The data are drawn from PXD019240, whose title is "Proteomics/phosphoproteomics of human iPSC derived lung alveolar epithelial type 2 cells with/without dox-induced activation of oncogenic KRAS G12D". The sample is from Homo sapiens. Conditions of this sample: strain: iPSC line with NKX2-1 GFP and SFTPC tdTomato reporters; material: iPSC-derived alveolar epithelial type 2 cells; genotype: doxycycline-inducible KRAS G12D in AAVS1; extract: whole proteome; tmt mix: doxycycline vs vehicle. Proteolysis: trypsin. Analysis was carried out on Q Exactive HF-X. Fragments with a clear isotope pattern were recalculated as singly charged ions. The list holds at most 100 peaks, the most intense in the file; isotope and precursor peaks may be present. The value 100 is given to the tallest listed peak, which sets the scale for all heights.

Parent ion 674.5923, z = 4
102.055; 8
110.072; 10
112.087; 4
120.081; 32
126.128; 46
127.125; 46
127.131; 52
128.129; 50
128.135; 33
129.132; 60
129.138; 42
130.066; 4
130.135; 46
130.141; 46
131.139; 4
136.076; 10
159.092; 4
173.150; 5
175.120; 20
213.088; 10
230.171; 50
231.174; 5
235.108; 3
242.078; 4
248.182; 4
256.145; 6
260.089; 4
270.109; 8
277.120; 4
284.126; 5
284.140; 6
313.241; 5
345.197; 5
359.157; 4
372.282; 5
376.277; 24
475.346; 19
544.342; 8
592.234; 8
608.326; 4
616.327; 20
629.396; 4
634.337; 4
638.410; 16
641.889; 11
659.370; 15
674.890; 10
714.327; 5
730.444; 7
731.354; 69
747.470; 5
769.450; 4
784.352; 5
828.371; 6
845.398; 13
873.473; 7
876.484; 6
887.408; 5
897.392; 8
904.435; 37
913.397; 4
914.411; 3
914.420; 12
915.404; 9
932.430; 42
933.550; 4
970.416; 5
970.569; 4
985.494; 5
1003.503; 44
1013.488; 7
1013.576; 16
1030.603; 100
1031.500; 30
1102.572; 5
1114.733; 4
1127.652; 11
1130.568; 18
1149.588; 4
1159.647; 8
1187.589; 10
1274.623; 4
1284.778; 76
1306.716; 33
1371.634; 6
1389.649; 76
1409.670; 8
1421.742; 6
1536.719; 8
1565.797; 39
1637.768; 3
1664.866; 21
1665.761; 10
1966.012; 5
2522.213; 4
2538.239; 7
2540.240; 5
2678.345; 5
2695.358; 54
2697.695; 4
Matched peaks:
y1: 175.12
y4: 747.47
y5: 933.55
y6: 1030.60
y7: 1159.65
y8: 1306.72
y9: 1421.74
y11: 1565.80
y12: 1664.87
b1: 345.20
b3: 616.33
b4: 731.35
b5: 845.40
b6: 932.43
b7: 1031.50
b8: 1130.57
b9: 1187.59
b10: 1274.62
b11: 1389.65
b12: 1536.72
b13: 1665.76
y3-NH3: 629.40
y4-NH3: 730.44
y6-NH3: 1013.58
y13-H2O++: 873.47
b4-NH3: 714.33
b5-NH3: 828.37
b6-H2O: 914.42
b6-NH3: 915.40
b7-H2O: 1013.49
b11-H2O: 1371.63
a6: 904.44
a7: 1003.50
a8: 1102.57
a13: 1637.77
precursor: 2695.36
int(GSD-H2O): 242.08
int(PW-CO): 256.15
int(GSD): 260.09
int(FE): 277.12
int(PW): 284.14
int(VGSD): 359.16
imm E: 102.06
imm R-NH3: 112.09
imm F: 120.08
imm W: 159.09
tag ion: 230.17
reporter: 126.13
reporter: 127.13
reporter: 127.13
reporter: 128.13
reporter: 128.14
reporter: 129.13
reporter: 129.14
reporter: 130.14
reporter: 130.14
reporter: 131.14
tag ion isotope: 231.17
Peptide call: [TMT6plex]-DRDDNSVVGSDFEPWTNK[TMT6plex]R (confidence 0.99)
Modified residues: a TMT 6/10/11-plex tag on the N-terminus and a TMT 6/10/11-plex tag on K18
Chemical formula: C110[13C]8H181N31[15N]2O39
Intensity explained: 78%
Bonds covered: 15 of 18
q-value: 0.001
Species: Homo sapiens
Precursor neutral mass: 2694.340 Da
Order not shown by the fragments: R2-D3, T16-K18